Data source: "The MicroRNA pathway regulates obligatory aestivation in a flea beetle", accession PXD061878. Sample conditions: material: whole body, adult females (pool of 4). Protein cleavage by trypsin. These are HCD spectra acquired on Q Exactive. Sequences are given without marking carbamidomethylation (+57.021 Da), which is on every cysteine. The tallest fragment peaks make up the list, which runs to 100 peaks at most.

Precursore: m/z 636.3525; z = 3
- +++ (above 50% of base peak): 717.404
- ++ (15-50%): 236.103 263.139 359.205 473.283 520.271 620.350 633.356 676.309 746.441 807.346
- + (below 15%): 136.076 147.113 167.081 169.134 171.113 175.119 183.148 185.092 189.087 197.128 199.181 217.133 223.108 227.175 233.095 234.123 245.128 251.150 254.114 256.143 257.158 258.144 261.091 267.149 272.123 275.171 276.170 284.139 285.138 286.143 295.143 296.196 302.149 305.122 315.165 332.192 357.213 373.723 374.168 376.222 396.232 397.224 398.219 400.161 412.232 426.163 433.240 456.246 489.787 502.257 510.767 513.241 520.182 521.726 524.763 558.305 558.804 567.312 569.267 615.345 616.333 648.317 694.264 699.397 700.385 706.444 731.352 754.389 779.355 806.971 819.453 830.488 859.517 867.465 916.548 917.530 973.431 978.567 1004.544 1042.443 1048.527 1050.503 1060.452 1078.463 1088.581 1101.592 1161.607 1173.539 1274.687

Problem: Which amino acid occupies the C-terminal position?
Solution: Lysine, symbol K.

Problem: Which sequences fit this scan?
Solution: FFKPWLGDGLLISTGQK
Certainty: 99%

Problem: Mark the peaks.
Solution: 147.11 [y1]; 257.16 [y2-H2O]; 258.14 [y2-NH3]; 267.15 [a2]; 275.17 [y2]; 295.14 [b2]; 315.17 [y3-NH3]; 332.19 [y3]; 373.72 [y7²⁺]; 374.17 [int. STGQ]; 397.22 [int. PWL]; 412.23 [int. KPW]; 433.24 [y4]; 502.26 [y5-H2O]; 520.27 [y5]; 524.76 [b9²⁺]; 569.27 [int. PWLGD]; 615.35 [y6-H2O]; 616.33 [y6-NH3]; 633.36 [y6]; 746.44 [y7]; 819.45 [b6]; 859.52 [y8]; 916.55 [y9]; 1048.53 [b9]; 1088.58 [y11]; 1161.61 [b10]; 1274.69 [b11]

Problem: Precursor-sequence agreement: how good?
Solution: The m/z calculates to 636.3524, so the error is +0.2 ppm.

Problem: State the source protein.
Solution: Cytochrome P450 (PSYICH_LOCUS5171, A0A9P0CLY5), residues 125 to 141.

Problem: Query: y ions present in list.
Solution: y1, y2, y3, y4, y5, y6, y7, y8, y9 and y11.